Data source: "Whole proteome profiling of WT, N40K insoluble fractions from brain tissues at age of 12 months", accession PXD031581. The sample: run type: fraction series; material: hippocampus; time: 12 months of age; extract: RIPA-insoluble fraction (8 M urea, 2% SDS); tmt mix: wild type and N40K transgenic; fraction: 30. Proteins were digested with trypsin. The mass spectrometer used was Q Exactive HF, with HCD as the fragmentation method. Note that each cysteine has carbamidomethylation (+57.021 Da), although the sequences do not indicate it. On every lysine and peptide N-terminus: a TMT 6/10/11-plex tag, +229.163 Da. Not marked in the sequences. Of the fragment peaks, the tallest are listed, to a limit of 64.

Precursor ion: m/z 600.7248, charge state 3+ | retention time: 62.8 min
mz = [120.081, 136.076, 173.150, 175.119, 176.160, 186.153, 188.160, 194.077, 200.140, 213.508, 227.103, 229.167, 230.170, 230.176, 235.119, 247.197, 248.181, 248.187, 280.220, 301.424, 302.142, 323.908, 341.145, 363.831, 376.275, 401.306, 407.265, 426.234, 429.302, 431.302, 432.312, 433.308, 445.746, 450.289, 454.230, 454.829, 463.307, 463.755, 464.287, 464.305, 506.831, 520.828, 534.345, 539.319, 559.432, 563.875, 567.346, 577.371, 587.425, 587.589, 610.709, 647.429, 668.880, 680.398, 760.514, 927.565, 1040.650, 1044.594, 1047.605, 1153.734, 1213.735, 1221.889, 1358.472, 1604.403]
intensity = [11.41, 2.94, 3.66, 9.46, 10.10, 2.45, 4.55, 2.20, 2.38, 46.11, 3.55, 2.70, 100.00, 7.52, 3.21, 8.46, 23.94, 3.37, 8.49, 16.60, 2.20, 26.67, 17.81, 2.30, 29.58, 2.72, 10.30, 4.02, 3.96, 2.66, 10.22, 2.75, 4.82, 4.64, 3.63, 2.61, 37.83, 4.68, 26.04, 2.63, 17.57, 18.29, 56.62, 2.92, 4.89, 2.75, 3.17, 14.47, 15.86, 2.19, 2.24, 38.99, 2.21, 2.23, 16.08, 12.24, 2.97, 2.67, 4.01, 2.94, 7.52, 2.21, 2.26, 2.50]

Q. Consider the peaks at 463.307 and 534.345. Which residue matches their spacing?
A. The step is 71.038; alanine (A) has residue mass 71.037 and matches it.

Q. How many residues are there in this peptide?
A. A total of 10 residues.

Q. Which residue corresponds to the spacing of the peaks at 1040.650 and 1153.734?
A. For a gap of 113.084, the match is leucine or isoleucine (L/I), with residue mass 113.084.

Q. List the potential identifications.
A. KPENLLLASK
Confidence in the match: confident, 99%
Lower-ranked matches: n/a

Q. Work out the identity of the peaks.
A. {"int. PE": 227.103, "whole tag": 230.170, "int. PEN": 341.145, "y1": 376.275, "b3 2+": 407.265, "int. PENL": 454.230, "y2": 463.307, "b4 2+": 464.287, "b5 2+": 520.828, "y3": 534.345, "a1": 559.432, "b6 2+": 577.371, "b1": 587.425, "y4": 647.429, "int. PENLLL": 680.398, "y5": 760.514, "b4": 927.565, "b5": 1040.650, "b6": 1153.734, "y9": 1213.735}